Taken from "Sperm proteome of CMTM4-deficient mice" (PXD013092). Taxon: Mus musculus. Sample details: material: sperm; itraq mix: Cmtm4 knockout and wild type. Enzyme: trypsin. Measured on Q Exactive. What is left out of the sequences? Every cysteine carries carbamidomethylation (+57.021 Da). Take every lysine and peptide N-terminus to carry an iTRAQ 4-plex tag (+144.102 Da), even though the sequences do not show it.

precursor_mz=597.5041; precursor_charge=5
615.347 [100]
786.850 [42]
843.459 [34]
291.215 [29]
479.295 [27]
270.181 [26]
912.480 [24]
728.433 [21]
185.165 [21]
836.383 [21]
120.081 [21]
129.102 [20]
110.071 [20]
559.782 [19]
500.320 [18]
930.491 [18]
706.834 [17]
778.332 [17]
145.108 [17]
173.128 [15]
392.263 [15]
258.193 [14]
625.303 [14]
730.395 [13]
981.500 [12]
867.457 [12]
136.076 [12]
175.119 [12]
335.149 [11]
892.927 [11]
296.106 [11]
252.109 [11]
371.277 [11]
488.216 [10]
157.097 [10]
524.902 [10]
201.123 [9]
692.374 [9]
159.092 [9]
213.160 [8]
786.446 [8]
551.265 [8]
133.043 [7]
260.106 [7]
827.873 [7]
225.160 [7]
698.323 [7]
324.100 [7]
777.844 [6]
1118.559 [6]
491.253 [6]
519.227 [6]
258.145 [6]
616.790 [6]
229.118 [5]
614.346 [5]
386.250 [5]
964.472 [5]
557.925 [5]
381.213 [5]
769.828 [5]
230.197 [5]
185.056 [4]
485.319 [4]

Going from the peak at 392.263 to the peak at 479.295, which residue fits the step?
A residue mass of 87.032, that of serine (S), matches the observed gap of 87.032.

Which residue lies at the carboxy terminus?
Lysine, K.

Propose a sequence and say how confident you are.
{"ILEDLDSLGVLVCYMHNHNHSTK": "firm, 99%"}

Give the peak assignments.
110.071 = immonium H | 129.102 = int. GV-CO | 133.043 = immonium C(cam) | 136.076 = immonium Y | 145.108 = whole tag | 157.097 = int. GV | 173.128 = int. SL-CO | 185.165 = int. VL-CO | 201.123 = int. SL | 213.160 = int. VL | 229.118 = int. DL | 230.197 = a1 | 252.109 = int. HN | 258.145 = int. SLG | 258.193 = b1 | 260.106 = int. VC | 270.181 = int. LGV | 291.215 = y1 | 296.106 = int. CY-CO | 324.100 = int. CY | 371.277 = b2 | 392.263 = y2 | 479.295 = y3 | 491.253 = y7++ | 500.320 = b3 | 524.902 = y11+++ | 551.265 = y8-NH3++ | 557.925 = y12+++ | 559.782 = y8++ | 615.347 = b4 | 616.790 = y9-NH3++ | 625.303 = y9++ | 698.323 = y10-NH3++ | 706.834 = y10++ | 728.433 = b5 | 730.395 = y5 | 777.844 = y11-H2O++ | 778.332 = y11-NH3++ | 786.850 = y11++ | 827.873 = y12-NH3++ | 836.383 = y12++ | 843.459 = b6 | 867.457 = y6 | 892.927 = y13++ | 912.480 = b7-H2O | 930.491 = b7 | 964.472 = y7-NH3 | 981.500 = y7 | 1118.559 = y8